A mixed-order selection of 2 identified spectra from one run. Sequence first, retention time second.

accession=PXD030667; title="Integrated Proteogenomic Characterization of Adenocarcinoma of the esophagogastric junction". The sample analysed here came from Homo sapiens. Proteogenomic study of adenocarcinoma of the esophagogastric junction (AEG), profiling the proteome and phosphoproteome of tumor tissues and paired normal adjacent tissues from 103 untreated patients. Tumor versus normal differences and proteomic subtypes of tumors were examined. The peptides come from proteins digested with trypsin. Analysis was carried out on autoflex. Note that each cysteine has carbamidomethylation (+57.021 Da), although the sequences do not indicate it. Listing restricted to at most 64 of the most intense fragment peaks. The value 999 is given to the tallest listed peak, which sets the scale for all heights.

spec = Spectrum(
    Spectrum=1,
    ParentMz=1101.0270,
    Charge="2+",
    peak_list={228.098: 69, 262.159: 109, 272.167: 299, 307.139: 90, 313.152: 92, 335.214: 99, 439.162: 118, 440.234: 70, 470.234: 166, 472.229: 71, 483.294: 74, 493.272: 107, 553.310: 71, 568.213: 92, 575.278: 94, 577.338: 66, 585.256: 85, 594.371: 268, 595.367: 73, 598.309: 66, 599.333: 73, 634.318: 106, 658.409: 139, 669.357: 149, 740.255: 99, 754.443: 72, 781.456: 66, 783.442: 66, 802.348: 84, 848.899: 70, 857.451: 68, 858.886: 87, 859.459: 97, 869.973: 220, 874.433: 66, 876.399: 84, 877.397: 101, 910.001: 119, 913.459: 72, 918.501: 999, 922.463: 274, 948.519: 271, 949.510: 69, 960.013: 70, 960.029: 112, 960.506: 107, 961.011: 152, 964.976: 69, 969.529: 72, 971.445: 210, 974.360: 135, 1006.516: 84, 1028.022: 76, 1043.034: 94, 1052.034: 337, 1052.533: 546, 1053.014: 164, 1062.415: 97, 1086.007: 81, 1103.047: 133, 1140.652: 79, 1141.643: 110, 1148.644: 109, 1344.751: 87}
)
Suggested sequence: KMPQLTASAIVSPHGDES(+79.97)PR
Confidence in the match: 0.99
Ions assigned: y2 +PR = 272.167, y3 +S(+79.97) = 439.162, y4 +E = 568.213, y6 +GD = 740.255, y8 +PH = 974.360, y15²⁺ = 802.348, y16²⁺ +L = 858.886, y18²⁺ +PQ = 971.445, b8 = 857.451, b11 +AIV = 1140.652, y4-H3PO4 = 470.234, y5-H3PO4 = 585.256, y8-H3PO4 = 876.399, y18-H3PO4²⁺ = 922.463, b19-H3PO4²⁺ = 964.976, precursor-H3PO4²⁺ = 1052.034, internal PQLTAS = 598.309, precursor-H3PO4²⁺ M+1 = 1052.533
Retention time: 38.3 min

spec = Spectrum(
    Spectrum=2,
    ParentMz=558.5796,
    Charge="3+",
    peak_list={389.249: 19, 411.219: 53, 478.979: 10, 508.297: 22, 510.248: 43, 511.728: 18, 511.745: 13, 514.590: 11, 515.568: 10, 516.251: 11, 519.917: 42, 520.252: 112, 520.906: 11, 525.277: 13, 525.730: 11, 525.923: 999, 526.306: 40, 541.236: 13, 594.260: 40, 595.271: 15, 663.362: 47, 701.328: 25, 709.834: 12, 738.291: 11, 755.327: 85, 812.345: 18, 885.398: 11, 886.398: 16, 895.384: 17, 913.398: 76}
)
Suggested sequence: GS(+79.97)REEVDGTHHTLR
Confidence in the match: 0.99
Ions assigned: y3 +TLR = 389.249, y4 +H = 526.306, y5 +H = 663.362, y7²⁺ +GT = 411.219, y4-H2O = 508.297, b5-H3PO4 = 541.236, b7-H3PO4 = 755.327, b8-H3PO4 = 812.345, b9-H3PO4 = 913.398, b10-H3PO4²⁺ = 525.730, b11-H3PO4²⁺ = 594.260, b13-H3PO4²⁺ = 701.328, precursor-H3PO4³⁺ = 525.923
Retention time: 11.6 min